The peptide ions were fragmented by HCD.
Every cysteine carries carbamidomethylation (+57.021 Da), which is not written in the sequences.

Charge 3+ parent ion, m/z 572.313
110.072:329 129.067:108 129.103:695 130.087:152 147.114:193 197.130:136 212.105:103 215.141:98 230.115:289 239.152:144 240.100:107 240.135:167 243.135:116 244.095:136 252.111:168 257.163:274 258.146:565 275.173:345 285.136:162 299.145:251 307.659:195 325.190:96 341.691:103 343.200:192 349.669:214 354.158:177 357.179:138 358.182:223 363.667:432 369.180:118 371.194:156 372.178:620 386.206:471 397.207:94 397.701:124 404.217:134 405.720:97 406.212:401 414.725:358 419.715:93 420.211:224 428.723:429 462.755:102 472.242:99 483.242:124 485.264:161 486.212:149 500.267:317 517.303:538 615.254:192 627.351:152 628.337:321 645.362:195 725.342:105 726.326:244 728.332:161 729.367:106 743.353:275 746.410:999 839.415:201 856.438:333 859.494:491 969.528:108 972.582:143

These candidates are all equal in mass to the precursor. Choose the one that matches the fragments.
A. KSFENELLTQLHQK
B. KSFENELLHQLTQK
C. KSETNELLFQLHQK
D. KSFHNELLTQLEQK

D

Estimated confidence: confident
Matched peaks:
mz,ion
147.114,y1
275.173,y2
404.217,y3
517.303,y4
645.362,y5
746.410,y6
859.494,y7
972.582,y8
500.267,b4
307.659,b5^2+
743.353,b6
372.178,b6^2+
856.438,b7
428.723,b7^2+
969.528,b8
485.264,b8^2+
129.103,y1-18
130.087,y1-17
257.163,y2-18
258.146,y2-17
386.206,y3-18
627.351,y5-18
628.337,y5-17
483.242,b4-17
299.145,b5-17^2+
725.342,b6-18
726.326,b6-17
363.667,b6-17^2+
839.415,b7-17
419.715,b7-18^2+
420.211,b7-17^2+
197.130,int. LT-18
212.105,int. TQ-18
215.141,int. LT
230.115,int. TQ
243.135,int. EL
244.095,int. NE
252.111,int. HN
285.136,int. FH
325.190,int. LTQ-18
343.200,int. LTQ
357.179,int. NEL
371.194,int. QLE
472.242,int. TQLE
486.212,int. SFHN
110.072,immonium H